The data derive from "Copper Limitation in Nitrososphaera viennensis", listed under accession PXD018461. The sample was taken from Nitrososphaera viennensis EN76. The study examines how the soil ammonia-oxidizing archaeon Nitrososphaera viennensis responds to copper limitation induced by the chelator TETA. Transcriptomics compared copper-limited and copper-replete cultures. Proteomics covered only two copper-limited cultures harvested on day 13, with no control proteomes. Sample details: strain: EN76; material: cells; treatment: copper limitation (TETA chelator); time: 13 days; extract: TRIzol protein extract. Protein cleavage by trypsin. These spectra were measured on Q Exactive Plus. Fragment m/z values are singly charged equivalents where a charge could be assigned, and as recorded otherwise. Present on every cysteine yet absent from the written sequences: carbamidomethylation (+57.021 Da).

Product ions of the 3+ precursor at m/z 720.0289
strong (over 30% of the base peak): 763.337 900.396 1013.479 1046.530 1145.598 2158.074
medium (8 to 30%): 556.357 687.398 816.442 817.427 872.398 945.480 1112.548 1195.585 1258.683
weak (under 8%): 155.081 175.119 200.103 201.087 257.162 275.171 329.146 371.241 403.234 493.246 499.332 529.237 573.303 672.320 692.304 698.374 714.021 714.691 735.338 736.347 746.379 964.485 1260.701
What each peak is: 175.119 is y1 +R, 371.241 is y3 +PV, 499.332 is y4 +K, 556.357 is y5 +G, 687.398 is y6 +M, 816.442 is y7 +E, 945.480 is y8 +E, 1046.530 is y9 +T, 1145.598 is y10 +V, 573.303 is y10++, 1258.683 is y11 +I, 698.374 is y12++ +H, 529.237 is b4, 692.304 is b5 +Y, 763.337 is b6 +A, 900.396 is b7 +H, 1013.479 is b8 +I, 1112.548 is b9 +V, 736.347 is b12++ +TEE, 257.162 is y2-NH3, 1195.585 is b10-H2O, 735.338 is a6, 872.398 is a7, 714.021 is prec-H2O+++, 2158.074 is prec
Best candidate: NREEYAHIVTEEMGKPVR (confident, 98%)
Mass error: +0.5 ppm; Matched intensity: 93%; Bond coverage: 13 of 17; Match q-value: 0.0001; Protein: Succinate-semialdehyde dehydrogenase (gabD, A0A060HQR8); Order not fixed by the main ion series: N1-E4, P16-V17